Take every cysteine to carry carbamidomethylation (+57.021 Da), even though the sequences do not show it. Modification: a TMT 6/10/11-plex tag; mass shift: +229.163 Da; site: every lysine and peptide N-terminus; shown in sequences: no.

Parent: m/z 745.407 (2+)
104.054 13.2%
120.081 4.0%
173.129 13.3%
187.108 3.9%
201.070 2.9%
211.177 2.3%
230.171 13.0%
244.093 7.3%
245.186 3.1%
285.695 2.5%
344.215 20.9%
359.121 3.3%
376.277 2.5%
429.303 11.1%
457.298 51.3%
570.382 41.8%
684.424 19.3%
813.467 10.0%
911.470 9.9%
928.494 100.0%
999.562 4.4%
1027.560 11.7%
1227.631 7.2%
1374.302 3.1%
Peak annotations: 245.186: y2 | 344.215: b1 | 457.298: b2 | 570.382: b3 | 684.424: b4 | 813.467: b5 | 928.494: b6 | 1027.560: b7 | 911.470: b6-NH3 | 1227.631: b9-H2O | 429.303: a2 | 999.562: a7 | 244.093: NE internal | 359.121: NED internal | 104.054: M immonium | 230.171: tag ion
Best hit: NLINEDVMSLL [99%]
Molecular formula: C62[13C]4H113N14[15N]O21S; Monoisotopic mass: 1488.8061 Da; Explained intensity: 90%; Cleavages seen: 8 of 10; From protein: Glucose-6-phosphate isomerase (gpia, A0A8M1PDD1); Species: Danio rerio; Order taken from the database: M8-S9

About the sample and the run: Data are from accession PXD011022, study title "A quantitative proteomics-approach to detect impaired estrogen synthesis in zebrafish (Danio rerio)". Sample from Danio rerio. Digestion of the proteins employed trypsin. Source instrument: Q Exactive.